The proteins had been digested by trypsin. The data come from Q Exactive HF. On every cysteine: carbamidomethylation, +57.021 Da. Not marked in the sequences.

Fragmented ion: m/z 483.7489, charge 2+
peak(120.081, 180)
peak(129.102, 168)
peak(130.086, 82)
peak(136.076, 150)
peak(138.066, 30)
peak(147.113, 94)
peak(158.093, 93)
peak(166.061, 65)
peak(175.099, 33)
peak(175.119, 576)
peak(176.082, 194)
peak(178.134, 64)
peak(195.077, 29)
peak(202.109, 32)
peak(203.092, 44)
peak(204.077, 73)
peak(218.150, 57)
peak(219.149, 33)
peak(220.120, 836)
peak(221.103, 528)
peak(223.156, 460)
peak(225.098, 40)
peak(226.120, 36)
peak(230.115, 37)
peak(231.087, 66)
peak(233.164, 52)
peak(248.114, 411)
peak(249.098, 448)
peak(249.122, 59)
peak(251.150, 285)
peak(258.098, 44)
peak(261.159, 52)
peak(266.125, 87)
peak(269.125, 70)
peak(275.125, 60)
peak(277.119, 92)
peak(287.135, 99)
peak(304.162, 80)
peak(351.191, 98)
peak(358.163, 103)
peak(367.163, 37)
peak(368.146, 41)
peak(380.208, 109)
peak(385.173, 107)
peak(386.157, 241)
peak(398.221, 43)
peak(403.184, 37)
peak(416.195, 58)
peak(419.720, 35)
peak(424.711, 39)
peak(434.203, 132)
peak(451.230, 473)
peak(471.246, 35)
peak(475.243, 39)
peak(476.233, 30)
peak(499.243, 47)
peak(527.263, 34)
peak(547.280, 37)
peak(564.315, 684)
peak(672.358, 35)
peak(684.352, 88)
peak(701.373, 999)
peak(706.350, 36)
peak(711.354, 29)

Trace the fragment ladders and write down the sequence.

Precursor (2+) at m/z 483.7489: neutral mass 965.483 Da.

y series from the C-terminal end, starting value H2O + H+ (19.018):
y1 175.119: +156.101 = R
y2 304.162: +129.043 = E
y3 451.230: +147.068 = F
y4 564.315: +113.085 = L/I
y5 701.373: +137.058 = H
Mass difference, last y ion to MH+: 265.12 = a gap (could be H + Q, in either order)

b series, read from the N-terminus, starting from a proton (1.007):
b2 266.125: +265.118 = a gap (could be H + Q, in either order)
b3 403.184: +137.059 = H

That gives <265.118>HLFER; these steps do not settle the rest. Any L could be I.

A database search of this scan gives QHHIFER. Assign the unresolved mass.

The gap of 265.118 is QH, calculated 265.117.
The peptide's calculated mass is 965.483 Da.

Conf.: secure, 99%
Identified fragments: 120.08 is imm(F); 158.09 is y1-NH3+; 175.12 is y1+; 223.16 is internal-HI-CO; 233.16 is internal-IF-CO; 248.11 is b2-H2O+; 249.10 is b2-NH3+; 249.12 is internal-FE-CO; 251.15 is internal-HI; 261.16 is internal-IF; 266.13 is b2+; 275.13 is internal-HH; 277.12 is internal-FE; 287.14 is y2-NH3+; 304.16 is y2+; 351.19 is y5++; 385.17 is b3-H2O+; 386.16 is b3-NH3+; 398.22 is internal-HIF; 403.18 is b3+; 419.72 is y6++; 434.20 is y3-NH3+; 451.23 is y3+; 499.24 is b4-NH3+; 527.26 is internal-HIFE; 564.32 is y4+; 684.35 is y5-NH3+; 701.37 is y5+